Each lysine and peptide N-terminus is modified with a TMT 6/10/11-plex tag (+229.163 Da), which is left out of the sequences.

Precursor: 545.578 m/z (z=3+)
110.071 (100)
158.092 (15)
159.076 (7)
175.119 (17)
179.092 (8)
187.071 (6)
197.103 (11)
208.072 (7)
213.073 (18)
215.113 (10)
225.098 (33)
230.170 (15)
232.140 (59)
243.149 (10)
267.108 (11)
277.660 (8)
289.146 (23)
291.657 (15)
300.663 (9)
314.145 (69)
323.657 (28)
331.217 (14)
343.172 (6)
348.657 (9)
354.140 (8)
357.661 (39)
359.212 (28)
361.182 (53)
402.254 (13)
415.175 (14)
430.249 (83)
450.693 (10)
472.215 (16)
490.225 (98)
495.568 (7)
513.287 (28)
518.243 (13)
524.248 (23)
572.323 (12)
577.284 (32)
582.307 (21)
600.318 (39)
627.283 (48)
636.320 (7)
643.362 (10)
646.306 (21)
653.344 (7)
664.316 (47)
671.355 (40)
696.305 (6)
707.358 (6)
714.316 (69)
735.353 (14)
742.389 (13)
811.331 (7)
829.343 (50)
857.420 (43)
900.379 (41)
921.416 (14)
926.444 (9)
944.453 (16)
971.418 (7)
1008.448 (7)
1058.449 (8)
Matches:
1) EAM(ox)SAADSHEEGR: 0.99
Formula: C61[13C]4H104N19[15N]O27S
Calculated monoisotopic mass: 1633.7205 Da
Bonds covered: 12 of 12
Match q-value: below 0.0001
Species: Equus caballus
Observed mass: 1633.712 Da
Residues the ladder does not order: none
Marked peaks:
| m/z | ion |
|---|---|
| 110.071 | Imm-H |
| 158.092 | y1-17 |
| 159.076 | SA internal |
| 175.119 | y1 |
| 187.071 | AD internal |
| 197.103 | SH-28 internal |
| 215.113 | y2-17 |
| 225.098 | SH internal |
| 230.170 | cleaved tag |
| 232.140 | y2 |
| 267.108 | HE internal |
| 314.145 | y5(2+) |
| 331.217 | a1 |
| 343.172 | y3-18 |
| 348.657 | y6-18(2+) |
| 354.140 | SHE internal |
| 357.661 | y6(2+) |
| 359.212 | b1 |
| 361.182 | y3 |
| 402.254 | a2 |
| 415.175 | y7(2+) |
| 430.249 | b2 |
| 450.693 | y8(2+) |
| 472.215 | y4-18 |
| 490.225 | y4 |
| 513.287 | b3-64 |
| 524.248 | prec-64(3+) |
| 577.284 | b3 |
| 600.318 | b4-64 |
| 627.283 | y5 |
| 636.320 | a4 |
| 646.306 | b4-18 |
| 664.316 | b4 |
| 671.355 | b5-64 |
| 696.305 | y6-18 |
| 707.358 | a5 |
| 714.316 | y6 |
| 735.353 | b5 |
| 742.389 | b6-64 |
| 811.331 | y7-18 |
| 829.343 | y7 |
| 857.420 | b7-64 |
| 900.379 | y8 |
| 921.416 | b7 |
| 944.453 | b8-64 |
| 971.418 | y9 |
| 1008.448 | b8 |
| 1058.449 | y10 |

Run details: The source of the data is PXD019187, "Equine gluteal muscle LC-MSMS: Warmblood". The biological source of the sample is Equus caballus. Digestion of the proteins employed trypsin. Acquired on Q Exactive HF.